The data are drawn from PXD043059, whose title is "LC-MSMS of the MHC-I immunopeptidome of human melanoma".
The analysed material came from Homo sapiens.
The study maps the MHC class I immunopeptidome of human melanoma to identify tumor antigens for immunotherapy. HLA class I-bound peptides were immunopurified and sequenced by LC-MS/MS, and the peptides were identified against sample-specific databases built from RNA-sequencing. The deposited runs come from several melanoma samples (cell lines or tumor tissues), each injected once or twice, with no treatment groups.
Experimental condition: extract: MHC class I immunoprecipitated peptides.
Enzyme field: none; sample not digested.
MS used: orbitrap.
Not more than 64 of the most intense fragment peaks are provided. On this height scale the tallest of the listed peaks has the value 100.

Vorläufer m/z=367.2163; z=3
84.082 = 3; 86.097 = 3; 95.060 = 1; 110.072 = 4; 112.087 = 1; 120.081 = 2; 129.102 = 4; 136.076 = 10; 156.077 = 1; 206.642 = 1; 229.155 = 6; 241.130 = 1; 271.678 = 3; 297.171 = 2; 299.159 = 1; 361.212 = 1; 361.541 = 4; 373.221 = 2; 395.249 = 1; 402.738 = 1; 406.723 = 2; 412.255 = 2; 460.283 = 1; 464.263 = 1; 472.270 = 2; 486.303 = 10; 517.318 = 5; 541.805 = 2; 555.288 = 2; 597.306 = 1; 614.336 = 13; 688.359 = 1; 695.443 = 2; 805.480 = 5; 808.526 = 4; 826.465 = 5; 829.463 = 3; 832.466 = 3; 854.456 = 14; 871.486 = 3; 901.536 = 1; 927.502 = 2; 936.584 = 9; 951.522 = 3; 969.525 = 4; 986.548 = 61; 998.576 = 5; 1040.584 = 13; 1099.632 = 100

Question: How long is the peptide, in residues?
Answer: Peptide length = 9 residues.

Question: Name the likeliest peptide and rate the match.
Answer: RVRSDTRPL
Conf.: 99%

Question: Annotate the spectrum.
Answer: 229.155 [y2], 486.303 [y4], 688.359 [y6], 472.270 [y8++], 206.642 [b3++], 614.336 [b5], 871.486 [b7], 120.081 [b2-NH3++], 395.249 [b3-NH3], 597.306 [b5-NH3], 299.159 [b5-NH3++], 854.456 [b7-NH3], 361.212 [parent-H2O+++], 361.541 [parent-NH3+++], 1099.632 [parent], 86.097 [immonium L/I], 112.087 [immonium R-NH3]

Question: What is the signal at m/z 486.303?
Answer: At m/z 486.303 the ion is y4, which denotes the last 4 residues (TRPL), charge 1+.